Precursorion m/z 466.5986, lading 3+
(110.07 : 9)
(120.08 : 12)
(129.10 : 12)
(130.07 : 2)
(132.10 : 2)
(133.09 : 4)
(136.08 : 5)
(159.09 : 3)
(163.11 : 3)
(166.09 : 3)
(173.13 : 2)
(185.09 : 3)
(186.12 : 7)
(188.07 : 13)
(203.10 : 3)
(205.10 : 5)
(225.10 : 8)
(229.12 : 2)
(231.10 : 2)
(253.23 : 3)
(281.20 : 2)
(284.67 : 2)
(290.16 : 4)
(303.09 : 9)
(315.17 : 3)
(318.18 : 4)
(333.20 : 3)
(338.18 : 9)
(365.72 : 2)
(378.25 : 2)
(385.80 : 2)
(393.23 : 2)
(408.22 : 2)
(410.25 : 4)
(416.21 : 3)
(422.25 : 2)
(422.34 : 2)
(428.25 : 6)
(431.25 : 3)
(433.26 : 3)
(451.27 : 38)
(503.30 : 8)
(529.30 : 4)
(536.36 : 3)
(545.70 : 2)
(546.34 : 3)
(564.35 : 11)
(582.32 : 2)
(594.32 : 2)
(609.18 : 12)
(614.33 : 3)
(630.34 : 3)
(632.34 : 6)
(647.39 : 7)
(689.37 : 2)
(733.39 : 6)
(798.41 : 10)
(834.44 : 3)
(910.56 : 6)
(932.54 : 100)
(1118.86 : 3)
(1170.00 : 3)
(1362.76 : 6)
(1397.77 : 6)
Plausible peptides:
  HSLLITTEGKLW, secure, 99%
Modifications: none | Elemental formula: C65H104N16O18 | Intensity explained: 34% | From protein: Protein RCC2 (RCC2, Q9P258) | Protein's organism: Homo sapiens | Order not fixed by the main ion series: H1-S2, G9-K10
Interpreted peaks: immonium H (110.07), immonium W (159.09), y1 (205.10), b2 (225.10), internal EGK (315.17), y2 (318.18), b6++ (333.20), b3 (338.18), internal TEGK (416.21), internal EGKL (428.25), b4-H2O (433.26), b4 (451.27), y4 (503.30), a5 (536.36), b5-H2O (546.34), b5 (564.35), y5-H2O (614.33), y5 (632.34), b6-H2O (647.39), y6 (733.39), y7 (834.44)

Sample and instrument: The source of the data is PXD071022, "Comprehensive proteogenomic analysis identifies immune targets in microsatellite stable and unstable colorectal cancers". Sample: Homo sapiens. Recorded for this sample: material: primary tumor tissue (colon); clinical group: colorectal adenocarcinoma; extract: HLA class I peptides (W6/32 immunoprecipitation). Prep note: protease digestion skipped. The instrument was Orbitrap Ascend.